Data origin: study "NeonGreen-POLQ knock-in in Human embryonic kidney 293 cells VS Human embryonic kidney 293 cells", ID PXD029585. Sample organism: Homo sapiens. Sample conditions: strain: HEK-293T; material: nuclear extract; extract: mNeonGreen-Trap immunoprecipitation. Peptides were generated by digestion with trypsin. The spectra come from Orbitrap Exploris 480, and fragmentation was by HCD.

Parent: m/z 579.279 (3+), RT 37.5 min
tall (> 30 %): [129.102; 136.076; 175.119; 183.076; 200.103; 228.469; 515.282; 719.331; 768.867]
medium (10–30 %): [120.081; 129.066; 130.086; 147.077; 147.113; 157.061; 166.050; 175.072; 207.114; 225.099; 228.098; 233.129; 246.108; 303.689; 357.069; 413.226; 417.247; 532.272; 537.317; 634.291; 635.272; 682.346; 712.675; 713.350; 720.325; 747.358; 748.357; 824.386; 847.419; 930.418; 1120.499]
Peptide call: AQVSYRTPEGDDLER (90%)
Mods: none; Chemical formula: C72H114N22O28; Share of listed intensity explained: 43%; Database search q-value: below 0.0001; Protein's organism: Homo sapiens; Order not shown by the fragments: A1-Q2, S4-T7, P8-D11, L13-E14
Peak labels: 136.08: imm. Y; 175.12: y1; 183.08: b2-NH3; 200.10: b2; 417.25: y3; 532.27: y4; 719.33: y12++; 768.87: y13++; 824.39: y14-NH3++; 930.42: y8